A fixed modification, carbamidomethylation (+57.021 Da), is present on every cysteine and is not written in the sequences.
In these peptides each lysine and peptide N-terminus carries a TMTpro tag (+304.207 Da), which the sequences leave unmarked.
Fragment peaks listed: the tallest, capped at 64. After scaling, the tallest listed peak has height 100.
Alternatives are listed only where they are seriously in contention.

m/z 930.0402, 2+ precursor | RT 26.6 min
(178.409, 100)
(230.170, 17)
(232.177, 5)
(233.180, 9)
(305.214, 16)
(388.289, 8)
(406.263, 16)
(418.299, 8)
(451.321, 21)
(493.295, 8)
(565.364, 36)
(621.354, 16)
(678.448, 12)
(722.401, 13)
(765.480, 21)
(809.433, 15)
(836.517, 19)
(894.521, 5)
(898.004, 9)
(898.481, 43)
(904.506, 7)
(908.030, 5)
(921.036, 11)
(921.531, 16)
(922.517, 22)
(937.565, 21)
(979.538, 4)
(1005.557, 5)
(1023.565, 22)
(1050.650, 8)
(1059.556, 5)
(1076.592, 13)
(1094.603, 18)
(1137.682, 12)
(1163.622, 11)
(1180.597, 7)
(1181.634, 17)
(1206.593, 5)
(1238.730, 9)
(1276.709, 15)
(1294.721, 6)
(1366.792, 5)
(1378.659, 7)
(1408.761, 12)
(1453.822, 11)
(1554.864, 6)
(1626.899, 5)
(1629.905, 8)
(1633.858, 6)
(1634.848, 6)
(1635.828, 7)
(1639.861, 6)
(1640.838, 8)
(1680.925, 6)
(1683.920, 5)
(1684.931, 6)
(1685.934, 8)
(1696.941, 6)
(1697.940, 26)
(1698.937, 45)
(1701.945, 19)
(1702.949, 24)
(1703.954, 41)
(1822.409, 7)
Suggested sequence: TSQTSLTASINK
Conf.: near certain
Chemical formula: C67[13C]14H141N17[15N]4O27
Calculated mass: 1858.0657 Da
Mass error: +0.1 ppm
Bonds covered: 11 of 11
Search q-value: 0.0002
Protein match: Soluble lamin-associated protein of 75 kDa (FAM169A, Q9Y6X4)
Residues: 357-368
Organism: Homo sapiens
Precursor neutral mass: 1858.066 Da
Assignments:
(178.409, 100) <?>
(230.170, 17) <?>
(232.177, 5) <?>
(233.180, 9) <?>
(305.214, 16) <intact tag>
(388.289, 8) <?>
(406.263, 16) <b1>
(418.299, 8) <?>
(451.321, 21) <y1>
(493.295, 8) <b2>
(565.364, 36) <y2>
(621.354, 16) <b3>
(678.448, 12) <y3>
(722.401, 13) <b4>
(765.480, 21) <y4>
(809.433, 15) <b5>
(836.517, 19) <y5>
(894.521, 5) <a6>
(898.004, 9) <?>
(898.481, 43) <?>
(904.506, 7) <b6-H2O>
(908.030, 5) <?>
(921.036, 11) <prec-H2O++>
(921.531, 16) <prec-NH3++>
(922.517, 22) <b6>
(937.565, 21) <y6>
(979.538, 4) <?>
(1005.557, 5) <b7-H2O>
(1023.565, 22) <b7>
(1050.650, 8) <y7>
(1059.556, 5) <?>
(1076.592, 13) <b8-H2O>
(1094.603, 18) <b8>
(1137.682, 12) <y8>
(1163.622, 11) <b9-H2O>
(1180.597, 7) <?>
(1181.634, 17) <b9>
(1206.593, 5) <?>
(1238.730, 9) <y9>
(1276.709, 15) <b10-H2O>
(1294.721, 6) <b10>
(1366.792, 5) <y10>
(1378.659, 7) <?>
(1408.761, 12) <b11>
(1453.822, 11) <y11>
(1554.864, 6) <?>
(1626.899, 5) <?>
(1629.905, 8) <?>
(1633.858, 6) <?>
(1634.848, 6) <?>
(1635.828, 7) <?>
(1639.861, 6) <?>
(1640.838, 8) <?>
(1680.925, 6) <?>
(1683.920, 5) <?>
(1684.931, 6) <?>
(1685.934, 8) <?>
(1696.941, 6) <?>
(1697.940, 26) <?>
(1698.937, 45) <?>
(1701.945, 19) <?>
(1702.949, 24) <?>
(1703.954, 41) <?>
(1822.409, 7) <?>

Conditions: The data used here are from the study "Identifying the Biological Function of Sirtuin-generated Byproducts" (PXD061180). Source species: Homo sapiens. Experimental condition: strain: HCT116; material: cell lysate; extract: soluble fraction after 48-58 °C heat gradient; multiplexed treatments: water control, O-acetyl-ADP-ribose, ADP-ribose, nicotinamide, NAD, AMP (1 mM each). The proteins underwent trypsin digestion. The peptide ions were fragmented by HCD; the mass spectrometer was Orbitrap Fusion Lumos.